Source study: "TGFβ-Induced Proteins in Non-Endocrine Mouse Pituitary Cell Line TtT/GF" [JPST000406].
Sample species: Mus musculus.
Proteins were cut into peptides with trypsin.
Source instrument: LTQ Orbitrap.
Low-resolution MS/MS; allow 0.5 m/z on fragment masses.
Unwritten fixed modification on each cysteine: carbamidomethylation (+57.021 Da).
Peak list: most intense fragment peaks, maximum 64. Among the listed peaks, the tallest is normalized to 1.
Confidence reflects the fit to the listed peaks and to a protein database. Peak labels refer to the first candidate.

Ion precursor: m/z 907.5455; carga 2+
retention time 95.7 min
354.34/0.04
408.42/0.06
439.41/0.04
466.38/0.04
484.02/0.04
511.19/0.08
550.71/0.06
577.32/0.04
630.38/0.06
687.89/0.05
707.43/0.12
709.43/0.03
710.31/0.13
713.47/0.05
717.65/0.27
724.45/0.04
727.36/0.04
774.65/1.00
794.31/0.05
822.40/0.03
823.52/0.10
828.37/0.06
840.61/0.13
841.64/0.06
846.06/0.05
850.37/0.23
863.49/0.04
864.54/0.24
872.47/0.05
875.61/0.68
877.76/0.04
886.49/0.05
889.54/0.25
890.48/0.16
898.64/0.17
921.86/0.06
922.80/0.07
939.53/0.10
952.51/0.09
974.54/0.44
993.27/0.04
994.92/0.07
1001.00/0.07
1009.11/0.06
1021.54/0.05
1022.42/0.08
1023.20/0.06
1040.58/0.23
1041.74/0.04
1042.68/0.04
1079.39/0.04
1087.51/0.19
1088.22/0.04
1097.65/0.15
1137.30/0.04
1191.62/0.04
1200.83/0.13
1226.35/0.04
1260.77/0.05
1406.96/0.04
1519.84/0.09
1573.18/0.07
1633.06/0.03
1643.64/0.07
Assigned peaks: y3 +INR(+6.02) 408.42 | y6 +PLV 717.65 | y7 +G 774.65 | y8 +T 875.61 | y9 +V 974.54 | y10 +L 1087.51 | y11 +L 1200.83 | b7 727.36 | b8 +L 840.61 | b9 +V 939.53 | b10 +T 1040.58 | b11 +G 1097.65 | b14 +PLV 1406.96 | b15 +I 1519.84 | b7-H2O 709.43 | b7-NH3 710.31 | b8-H2O 822.40 | b8-NH3 823.52 | parent-H2O²⁺ 898.64 | b8 13C 841.64 | b10 13C 1041.74
Rank 1: QLDSGLLLVTGPLVINR(+6.02)
Chance of being right: 99%
Share of listed intensity explained: 58%
Backbone bonds with an ion: 8 of 16
From protein: Large ribosomal subunit protein eL6 (Rpl6, P47911)
Residues: 175-191
Measured neutral mass: 1813.076 Da
Residues the ladder does not order: Q1-L6, P12-V14, N16-R17